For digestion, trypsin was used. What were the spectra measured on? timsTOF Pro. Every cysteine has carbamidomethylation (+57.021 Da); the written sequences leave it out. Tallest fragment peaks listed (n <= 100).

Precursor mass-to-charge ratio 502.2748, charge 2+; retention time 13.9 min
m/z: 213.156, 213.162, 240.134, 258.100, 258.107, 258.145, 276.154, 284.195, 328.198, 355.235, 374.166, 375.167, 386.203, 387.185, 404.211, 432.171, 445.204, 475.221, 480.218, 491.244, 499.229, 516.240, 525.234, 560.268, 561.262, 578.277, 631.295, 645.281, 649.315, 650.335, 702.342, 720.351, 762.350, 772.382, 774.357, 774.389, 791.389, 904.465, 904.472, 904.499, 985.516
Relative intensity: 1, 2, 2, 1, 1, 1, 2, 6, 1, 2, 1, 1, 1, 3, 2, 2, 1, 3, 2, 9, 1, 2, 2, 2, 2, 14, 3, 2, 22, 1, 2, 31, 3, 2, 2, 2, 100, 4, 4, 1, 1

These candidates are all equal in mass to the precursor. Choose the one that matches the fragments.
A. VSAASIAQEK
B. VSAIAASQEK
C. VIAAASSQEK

C, namely VIAAASSQEK. Matched b and y ions stand at 4 for A, 5 for B and 11 for C.

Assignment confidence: 0.99
Annotation: y8+ 791.39 | y7+ 720.35 | y6+ 649.32 | y5+ 578.28 | y4+ 491.24 | b3+ 284.20 | y9+ 904.47 | y3-NH3+ 387.19 | y8-NH3+ 774.36 | y3+ 404.21 | y2+ 276.15 | y7-H2O+ 702.34 | y5-H2O+ 560.27 | int. SSQE 432.17 | b4+ 355.24 | b2+ 213.16 | int. QE 258.11 | y3-H2O+ 386.20 | int. ASSQ 374.17 | y2-H2O+ 258.15